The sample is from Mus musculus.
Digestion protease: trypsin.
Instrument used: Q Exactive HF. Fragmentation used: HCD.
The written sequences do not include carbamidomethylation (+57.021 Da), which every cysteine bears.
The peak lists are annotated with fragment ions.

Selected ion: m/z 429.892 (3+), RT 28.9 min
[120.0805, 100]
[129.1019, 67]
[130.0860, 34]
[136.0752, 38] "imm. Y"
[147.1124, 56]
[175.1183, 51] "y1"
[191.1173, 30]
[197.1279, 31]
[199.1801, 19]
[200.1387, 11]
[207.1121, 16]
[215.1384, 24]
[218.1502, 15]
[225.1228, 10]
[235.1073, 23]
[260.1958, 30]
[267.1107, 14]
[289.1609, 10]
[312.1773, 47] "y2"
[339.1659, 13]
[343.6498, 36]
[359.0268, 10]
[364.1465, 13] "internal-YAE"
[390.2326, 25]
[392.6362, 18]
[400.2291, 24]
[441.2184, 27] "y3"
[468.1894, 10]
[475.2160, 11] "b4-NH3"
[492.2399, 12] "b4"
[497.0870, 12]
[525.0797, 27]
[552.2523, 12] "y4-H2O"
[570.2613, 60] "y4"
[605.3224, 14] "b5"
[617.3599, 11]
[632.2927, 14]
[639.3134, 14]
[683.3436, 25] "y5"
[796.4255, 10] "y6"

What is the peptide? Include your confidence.
KYAELLEEHR
Estimated probability: 0.99

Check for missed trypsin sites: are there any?
The enzyme failed to cut after K1, giving a count of 1.

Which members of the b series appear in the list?
b4 and b5.

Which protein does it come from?
Alpha-taxilin (Txlna, Q6PAM1), residues 195 to 204.